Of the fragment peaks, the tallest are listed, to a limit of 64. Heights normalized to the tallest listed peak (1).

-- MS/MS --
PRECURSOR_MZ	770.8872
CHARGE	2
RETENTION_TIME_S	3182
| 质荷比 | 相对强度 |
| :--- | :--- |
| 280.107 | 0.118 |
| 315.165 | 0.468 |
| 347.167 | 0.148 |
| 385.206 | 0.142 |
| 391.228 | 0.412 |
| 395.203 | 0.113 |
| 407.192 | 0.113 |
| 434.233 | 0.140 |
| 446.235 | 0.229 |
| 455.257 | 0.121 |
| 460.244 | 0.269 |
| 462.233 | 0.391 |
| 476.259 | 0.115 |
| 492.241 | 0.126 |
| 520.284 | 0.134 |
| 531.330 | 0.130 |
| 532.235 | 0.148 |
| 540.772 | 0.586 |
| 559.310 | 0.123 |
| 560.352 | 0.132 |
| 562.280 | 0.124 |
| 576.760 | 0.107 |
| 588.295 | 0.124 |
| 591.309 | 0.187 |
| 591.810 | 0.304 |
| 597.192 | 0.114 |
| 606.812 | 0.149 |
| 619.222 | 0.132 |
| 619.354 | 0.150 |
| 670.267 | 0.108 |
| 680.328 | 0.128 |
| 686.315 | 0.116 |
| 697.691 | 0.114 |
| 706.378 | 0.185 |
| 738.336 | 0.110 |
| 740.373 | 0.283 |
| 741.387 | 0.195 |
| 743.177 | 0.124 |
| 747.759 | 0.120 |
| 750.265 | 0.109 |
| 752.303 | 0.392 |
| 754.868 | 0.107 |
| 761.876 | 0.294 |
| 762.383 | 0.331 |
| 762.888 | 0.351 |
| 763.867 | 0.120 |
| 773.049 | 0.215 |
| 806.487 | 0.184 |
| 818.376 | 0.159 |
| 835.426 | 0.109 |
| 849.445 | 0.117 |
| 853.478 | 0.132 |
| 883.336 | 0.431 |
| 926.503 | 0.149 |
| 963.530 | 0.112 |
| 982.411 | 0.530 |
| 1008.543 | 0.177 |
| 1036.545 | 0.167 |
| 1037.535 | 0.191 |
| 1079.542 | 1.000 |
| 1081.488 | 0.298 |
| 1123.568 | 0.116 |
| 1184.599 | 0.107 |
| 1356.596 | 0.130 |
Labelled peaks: 391.228 y3 | 619.354 y5 | 706.378 y6 | 835.426 y7 | 1079.542 y9 | 315.165 b3 | 462.233 b4 | 818.376 b7-17 | 761.876 parent-18(2+) | 762.383 parent-17(2+) | 762.888 parent-17(2+)+i
Top candidate: QSVFPFESGK[Carbamyl]PFK
Estimated confidence: 85%
Competing matches: none of these (prob. 15%)
Molecular formula: C73H105N17O20
Calculated monoisotopic mass: 1539.7722 Da
Cleavages seen: 6 of 12
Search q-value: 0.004
Neutral mass: 1539.760 Da
Order not shown by the fragments: Q1-V3, P5-F6, G9-K10, P11-K13

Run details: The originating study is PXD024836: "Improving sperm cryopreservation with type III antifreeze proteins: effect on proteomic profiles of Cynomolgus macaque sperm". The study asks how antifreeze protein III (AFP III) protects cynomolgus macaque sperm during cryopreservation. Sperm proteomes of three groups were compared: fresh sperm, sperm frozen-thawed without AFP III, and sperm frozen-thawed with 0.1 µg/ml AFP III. Sample conditions: organism: Macaca fascicularis; material: sperm. Cleaved with trypsin. Measured on timsTOF Pro.